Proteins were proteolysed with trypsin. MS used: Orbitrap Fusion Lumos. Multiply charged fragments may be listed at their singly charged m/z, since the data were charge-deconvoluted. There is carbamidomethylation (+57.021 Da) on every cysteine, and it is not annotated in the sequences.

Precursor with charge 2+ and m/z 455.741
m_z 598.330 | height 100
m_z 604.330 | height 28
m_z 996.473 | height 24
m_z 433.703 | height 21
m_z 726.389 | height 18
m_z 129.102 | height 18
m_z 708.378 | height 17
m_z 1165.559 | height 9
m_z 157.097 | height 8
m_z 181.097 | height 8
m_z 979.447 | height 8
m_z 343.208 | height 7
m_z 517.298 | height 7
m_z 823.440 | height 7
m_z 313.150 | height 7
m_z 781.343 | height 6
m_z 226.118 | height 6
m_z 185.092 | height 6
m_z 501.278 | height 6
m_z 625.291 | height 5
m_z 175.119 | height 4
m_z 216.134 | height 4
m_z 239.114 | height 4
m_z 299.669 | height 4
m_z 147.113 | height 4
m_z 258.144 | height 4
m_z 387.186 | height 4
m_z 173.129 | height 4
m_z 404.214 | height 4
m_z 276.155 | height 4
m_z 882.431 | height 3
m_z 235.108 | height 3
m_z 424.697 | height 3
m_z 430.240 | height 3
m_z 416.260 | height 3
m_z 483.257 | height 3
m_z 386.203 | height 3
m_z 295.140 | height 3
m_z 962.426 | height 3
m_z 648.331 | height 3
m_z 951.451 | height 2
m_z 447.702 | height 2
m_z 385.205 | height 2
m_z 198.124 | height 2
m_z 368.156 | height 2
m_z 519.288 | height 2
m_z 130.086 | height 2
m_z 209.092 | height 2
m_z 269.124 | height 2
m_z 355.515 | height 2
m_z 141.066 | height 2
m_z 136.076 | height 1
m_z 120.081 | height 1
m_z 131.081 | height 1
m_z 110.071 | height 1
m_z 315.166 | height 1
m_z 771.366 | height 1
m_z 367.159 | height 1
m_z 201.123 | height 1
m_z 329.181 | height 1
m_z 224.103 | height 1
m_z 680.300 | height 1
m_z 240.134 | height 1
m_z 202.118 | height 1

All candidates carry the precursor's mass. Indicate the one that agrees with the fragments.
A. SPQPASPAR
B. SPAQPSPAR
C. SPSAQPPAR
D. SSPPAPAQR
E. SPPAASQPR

Selected: A, SPQPASPAR. b and y ions matched to peaks: 10 for A, 6 for B, 5 for C, 2 for D and 5 for E.

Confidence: 99%
Interpreted peaks:
175.12 y1 +R
343.21 y3 +PA
430.24 y4 +S
501.28 y5 +A
598.33 y6 +P
299.67 y6(2+)
726.39 y7 +Q
823.44 y8 +P
185.09 b2 +SP
313.15 b3 +Q
708.38 y7-H2O
295.14 b3-H2O
157.10 a2
198.12 int. PQ-CO
226.12 int. PQ